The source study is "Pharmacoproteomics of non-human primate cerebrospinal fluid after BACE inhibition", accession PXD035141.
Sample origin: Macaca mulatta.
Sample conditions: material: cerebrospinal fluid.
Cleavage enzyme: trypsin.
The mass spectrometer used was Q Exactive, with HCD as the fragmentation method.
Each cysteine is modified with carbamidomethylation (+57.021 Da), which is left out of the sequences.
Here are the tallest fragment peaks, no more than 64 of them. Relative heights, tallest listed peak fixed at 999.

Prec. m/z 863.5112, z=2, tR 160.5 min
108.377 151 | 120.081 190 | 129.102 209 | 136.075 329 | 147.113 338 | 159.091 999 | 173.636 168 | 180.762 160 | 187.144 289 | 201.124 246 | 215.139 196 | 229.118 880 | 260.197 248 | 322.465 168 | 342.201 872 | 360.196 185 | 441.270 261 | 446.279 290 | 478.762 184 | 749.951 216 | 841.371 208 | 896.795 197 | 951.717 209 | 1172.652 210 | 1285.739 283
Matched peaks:
y1: 147.11
y2: 260.20
y3: 446.28
y10: 1172.65
y11: 1285.74
b2: 229.12
b3: 342.20
b4: 441.27
y1-H2O: 129.10
a2: 201.12
imm(W): 159.09
Match: VELVLEKEVAGLWIK, 0.99
Theoretical neutral mass: 1725.0077 Da
Mass error: +0.1 ppm
Precursor neutral mass: 1725.008 Da